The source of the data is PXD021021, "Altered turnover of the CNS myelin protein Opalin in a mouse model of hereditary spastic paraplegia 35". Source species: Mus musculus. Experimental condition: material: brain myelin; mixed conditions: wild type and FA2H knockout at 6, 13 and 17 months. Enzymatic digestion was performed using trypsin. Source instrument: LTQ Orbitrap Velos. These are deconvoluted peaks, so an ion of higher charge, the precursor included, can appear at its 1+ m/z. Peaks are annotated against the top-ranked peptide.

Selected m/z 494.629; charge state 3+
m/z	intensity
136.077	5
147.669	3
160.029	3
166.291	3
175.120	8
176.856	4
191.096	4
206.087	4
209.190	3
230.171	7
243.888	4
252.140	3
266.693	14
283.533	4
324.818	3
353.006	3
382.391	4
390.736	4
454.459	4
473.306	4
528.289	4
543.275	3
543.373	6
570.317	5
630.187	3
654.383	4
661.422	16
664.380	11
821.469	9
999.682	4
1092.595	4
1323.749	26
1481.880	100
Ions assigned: 175.120 = y1 | 266.693 = y2++ | 661.422 = y3 | 570.317 = y7++ | 543.373 = b3 | 821.469 = b5 | 654.383 = b7++ | 1481.880 = precursor | 136.077 = imm. Y | 230.171 = cleaved tag
Candidate sequences:
1. [+229.1629]-ILSYDEK[+229.1629]R 98%
Theoretical neutral mass: 1480.8655 Da; Bonds covered: 5 of 7; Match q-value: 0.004; Source protein: A-type potassium channel modulatory protein DPP6 (Dpp6, Q9Z218); Protein positions: 429-436